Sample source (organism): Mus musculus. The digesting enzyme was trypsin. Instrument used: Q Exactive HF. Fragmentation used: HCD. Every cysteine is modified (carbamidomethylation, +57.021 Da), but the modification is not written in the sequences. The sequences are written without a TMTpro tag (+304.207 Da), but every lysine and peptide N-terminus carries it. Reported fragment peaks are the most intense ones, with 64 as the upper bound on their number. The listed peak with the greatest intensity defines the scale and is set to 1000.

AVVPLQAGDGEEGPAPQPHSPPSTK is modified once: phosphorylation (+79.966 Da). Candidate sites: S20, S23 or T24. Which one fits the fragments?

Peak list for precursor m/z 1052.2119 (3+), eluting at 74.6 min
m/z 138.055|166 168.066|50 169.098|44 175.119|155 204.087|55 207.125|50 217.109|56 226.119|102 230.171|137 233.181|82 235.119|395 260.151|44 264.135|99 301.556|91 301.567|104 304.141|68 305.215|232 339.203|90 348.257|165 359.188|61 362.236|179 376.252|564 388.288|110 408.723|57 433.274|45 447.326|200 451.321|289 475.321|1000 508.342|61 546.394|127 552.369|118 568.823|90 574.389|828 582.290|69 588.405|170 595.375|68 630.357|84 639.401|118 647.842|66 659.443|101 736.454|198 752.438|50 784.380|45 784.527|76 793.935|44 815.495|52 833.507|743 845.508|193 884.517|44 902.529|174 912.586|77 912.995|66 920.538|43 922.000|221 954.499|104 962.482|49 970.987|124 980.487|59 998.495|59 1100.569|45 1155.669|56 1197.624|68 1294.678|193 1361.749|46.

The answer is S20, corresponding to AVVPLQAGDGEEGPAPQPHS(+79.97)PPSTK. The observation of y(3) at 639.401, y(4) at 736.454 and y(5) at 833.507 is consistent with S20 and inconsistent with S23. What is seen for y(3) at 639.401, y(4) at 736.454 and y(5) at 833.507 fits S20 and does not fit T24.

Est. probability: 0.99
Interpreted peaks: int. PA = 169.10; int. PH-CO = 207.13; int. PQ = 226.12; int. PH = 235.12; tag ion = 305.22; int. PLQ = 339.20; a(1) = 348.26; b(1) = 376.25; a(2) = 447.33; y(1) = 451.32; b(2) = 475.32; a(3) = 546.39; y(2) = 552.37; y(8)-H3PO4++ = 568.82; b(3) = 574.39; int. PLQAGD = 582.29; y(3) = 639.40; y(4) = 736.45; b(5) = 784.53; y(13)-H3PO4++ = 793.94; y(5)-H2O = 815.50; y(5) = 833.51; y(6)-H3PO4 = 902.53; b(6) = 912.59; b(9) = 1155.67; y(10)-H3PO4 = 1361.75